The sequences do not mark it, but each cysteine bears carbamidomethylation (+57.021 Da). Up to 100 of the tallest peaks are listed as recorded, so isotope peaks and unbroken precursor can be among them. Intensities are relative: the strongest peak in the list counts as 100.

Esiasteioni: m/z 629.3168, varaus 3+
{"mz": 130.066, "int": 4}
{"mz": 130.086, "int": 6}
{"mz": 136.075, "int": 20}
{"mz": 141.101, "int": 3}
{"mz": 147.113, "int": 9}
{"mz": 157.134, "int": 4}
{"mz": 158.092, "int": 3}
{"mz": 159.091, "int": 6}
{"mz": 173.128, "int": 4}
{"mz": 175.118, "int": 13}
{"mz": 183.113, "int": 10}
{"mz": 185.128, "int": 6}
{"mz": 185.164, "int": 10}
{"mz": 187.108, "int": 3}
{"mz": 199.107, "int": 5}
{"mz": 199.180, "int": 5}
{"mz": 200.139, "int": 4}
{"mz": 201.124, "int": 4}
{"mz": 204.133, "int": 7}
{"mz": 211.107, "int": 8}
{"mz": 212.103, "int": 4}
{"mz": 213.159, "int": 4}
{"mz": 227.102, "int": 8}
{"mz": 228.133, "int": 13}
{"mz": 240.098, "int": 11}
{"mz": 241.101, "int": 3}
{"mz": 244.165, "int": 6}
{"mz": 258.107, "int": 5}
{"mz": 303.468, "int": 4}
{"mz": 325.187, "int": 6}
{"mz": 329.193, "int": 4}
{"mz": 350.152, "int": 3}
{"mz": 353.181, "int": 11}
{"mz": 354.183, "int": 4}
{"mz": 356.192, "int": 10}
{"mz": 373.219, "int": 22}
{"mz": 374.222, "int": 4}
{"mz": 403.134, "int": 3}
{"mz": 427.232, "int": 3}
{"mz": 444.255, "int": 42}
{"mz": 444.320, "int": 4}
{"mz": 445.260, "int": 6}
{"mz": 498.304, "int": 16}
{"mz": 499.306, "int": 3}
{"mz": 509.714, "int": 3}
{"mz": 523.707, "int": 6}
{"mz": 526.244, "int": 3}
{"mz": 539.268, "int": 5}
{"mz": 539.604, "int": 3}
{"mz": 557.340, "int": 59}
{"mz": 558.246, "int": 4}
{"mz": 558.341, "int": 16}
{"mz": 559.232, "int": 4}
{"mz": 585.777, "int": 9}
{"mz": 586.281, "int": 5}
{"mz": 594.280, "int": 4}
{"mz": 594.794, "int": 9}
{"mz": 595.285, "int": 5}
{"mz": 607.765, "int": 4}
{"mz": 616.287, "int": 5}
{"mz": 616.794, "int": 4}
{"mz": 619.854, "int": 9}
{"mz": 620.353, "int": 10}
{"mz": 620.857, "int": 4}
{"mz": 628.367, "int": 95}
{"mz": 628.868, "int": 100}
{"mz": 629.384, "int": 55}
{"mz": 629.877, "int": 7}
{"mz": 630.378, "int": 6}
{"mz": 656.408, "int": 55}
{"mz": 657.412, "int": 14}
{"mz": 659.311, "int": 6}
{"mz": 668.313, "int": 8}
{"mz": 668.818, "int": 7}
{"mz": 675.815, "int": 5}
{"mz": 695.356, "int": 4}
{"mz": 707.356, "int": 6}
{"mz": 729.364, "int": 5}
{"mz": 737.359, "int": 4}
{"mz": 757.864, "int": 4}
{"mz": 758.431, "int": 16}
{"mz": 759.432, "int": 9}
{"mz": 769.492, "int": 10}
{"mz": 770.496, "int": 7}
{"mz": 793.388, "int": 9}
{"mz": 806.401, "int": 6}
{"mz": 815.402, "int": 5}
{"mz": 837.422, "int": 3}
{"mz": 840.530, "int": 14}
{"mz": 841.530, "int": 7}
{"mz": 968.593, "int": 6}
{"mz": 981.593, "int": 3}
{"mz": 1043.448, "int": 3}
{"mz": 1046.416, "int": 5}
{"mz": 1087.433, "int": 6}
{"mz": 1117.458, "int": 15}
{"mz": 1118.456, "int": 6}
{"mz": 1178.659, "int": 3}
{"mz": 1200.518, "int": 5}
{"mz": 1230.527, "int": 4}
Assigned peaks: y1 +R = 175.118, y3 +PT = 373.219, y4 +A = 444.255, y5 +I = 557.340, y6 +V = 656.408, y7 +I = 769.492, y8 +A = 840.530, y9 +Q = 968.593, b2 +IN = 228.133, b3 +P = 325.187, b9 = 1046.416, b11 +AI = 1230.527, y1-NH3 = 158.092, y3-NH3 = 356.192, y4-NH3 = 427.232, b2-NH3 = 211.107, a2 = 200.139, int(AI-CO) = 157.134, int(AI) = 185.128, int(IV-CO) = 185.164, int(PT) = 199.107, int(NP) = 212.103, int(IV) = 213.159, y3 isotope = 374.222, y4 isotope = 445.260, y5 isotope = 558.341, y6 isotope = 657.412, y7 isotope = 770.496, y8 isotope = 841.530
Best hit: INPESPNIQAIVIAPTR with an iron(III) ion in place of three protons (+52.911 Da); the site is not settled, 90%
Protein: DEAD-box ATP-dependent RNA helicase CshA (cshA, A0ABM5M4I0) | Residues: 65-81

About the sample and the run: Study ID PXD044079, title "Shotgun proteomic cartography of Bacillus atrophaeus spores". Species of origin: Bacillus atrophaeus ATCC 9372. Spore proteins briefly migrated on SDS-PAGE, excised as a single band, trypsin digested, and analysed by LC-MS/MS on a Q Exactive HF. Experimental condition: strain: ATCC 9372; material: spores; extract: SDS-PAGE single band, trypsin digest. Digestion: trypsin. The instrument was Q Exactive HF.